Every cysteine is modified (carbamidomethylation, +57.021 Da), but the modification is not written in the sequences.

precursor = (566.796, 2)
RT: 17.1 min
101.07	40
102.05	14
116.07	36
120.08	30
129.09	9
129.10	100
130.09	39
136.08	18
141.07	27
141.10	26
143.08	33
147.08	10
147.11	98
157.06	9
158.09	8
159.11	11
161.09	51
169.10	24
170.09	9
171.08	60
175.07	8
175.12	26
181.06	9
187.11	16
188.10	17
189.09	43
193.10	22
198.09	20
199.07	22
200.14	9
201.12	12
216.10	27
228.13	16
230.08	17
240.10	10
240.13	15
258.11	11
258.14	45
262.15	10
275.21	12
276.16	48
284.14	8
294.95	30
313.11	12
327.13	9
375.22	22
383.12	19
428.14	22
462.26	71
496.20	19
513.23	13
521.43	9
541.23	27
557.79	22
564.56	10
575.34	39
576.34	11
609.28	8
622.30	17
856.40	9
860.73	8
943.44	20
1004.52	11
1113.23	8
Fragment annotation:
m/z 147.11: y1
m/z 276.16: y2
m/z 375.22: y3
m/z 462.26: y4
m/z 575.34: y5
m/z 1004.52: y9
m/z 216.10: b2
m/z 129.10: y1-H2O
m/z 130.09: y1-NH3
m/z 258.14: y2-H2O
m/z 198.09: b2-H2O
m/z 199.07: b2-NH3
m/z 313.11: b3-H2O
m/z 428.14: b4-NH3
m/z 541.23: b5-NH3
m/z 101.07: a1
m/z 188.10: a2
m/z 557.79: parent-H2O^2
m/z 102.05: imm. E
Rank 1: QSDNIISVEK
Match probability: 99%
Other possibilities: none found
Theoretical neutral mass: 1131.5772 Da | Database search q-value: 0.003 | Order not fixed by the main ion series: D3-I5

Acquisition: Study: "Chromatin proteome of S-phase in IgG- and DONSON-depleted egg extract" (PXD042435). The sample is from Xenopus laevis. Sample details: material: egg extract replicating chromatin; fraction: band 03. The digesting enzyme was trypsin. Instrument: Orbitrap Fusion Lumos.